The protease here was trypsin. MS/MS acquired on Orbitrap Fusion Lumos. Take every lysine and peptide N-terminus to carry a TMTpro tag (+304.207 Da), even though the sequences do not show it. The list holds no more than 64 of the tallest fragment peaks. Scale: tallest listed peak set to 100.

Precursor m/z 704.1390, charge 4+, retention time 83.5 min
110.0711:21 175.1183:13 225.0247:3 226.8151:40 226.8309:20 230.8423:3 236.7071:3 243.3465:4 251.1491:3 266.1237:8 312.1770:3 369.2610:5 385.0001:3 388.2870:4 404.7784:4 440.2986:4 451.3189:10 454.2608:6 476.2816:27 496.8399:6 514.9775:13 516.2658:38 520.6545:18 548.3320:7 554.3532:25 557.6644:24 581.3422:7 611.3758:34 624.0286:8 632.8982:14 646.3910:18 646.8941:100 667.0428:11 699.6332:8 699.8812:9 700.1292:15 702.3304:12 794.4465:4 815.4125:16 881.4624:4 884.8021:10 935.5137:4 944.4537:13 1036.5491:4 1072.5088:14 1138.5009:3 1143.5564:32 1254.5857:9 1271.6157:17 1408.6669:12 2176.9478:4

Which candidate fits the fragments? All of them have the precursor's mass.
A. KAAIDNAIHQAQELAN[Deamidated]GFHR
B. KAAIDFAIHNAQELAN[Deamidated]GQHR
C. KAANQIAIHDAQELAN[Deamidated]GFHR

Answer: A, KAAIDNAIHQAQELAN[Deamidated]GFHR. Totals of matched b and y ions: 22 for A, 7 for B and 15 for C.

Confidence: 0.99
Matched peaks: [(175.12, "y1+"), (312.18, "y2+"), (516.27, "y4+"), (702.33, "y6+"), (815.41, "y7+"), (944.45, "y8+"), (1072.51, "y9+"), (1143.56, "y10+"), (1271.62, "y11+"), (1408.67, "y12+"), (369.26, "b1++"), (404.78, "b2++"), (440.30, "b3++"), (496.84, "b4++"), (554.35, "b5++"), (611.38, "b6++"), (646.89, "b7++"), (514.98, "b9+++"), (557.66, "b10+++"), (581.34, "b11+++"), (624.03, "b12+++"), (667.04, "b13+++"), (1254.59, "y11-NH3+"), (699.63, "parent-H2O++++"), (699.88, "parent-NH3++++"), (251.15, "int. IH"), (266.12, "int. HQ"), (110.07, "Imm-H"), (700.13, "parent-NH3++++ iso1")]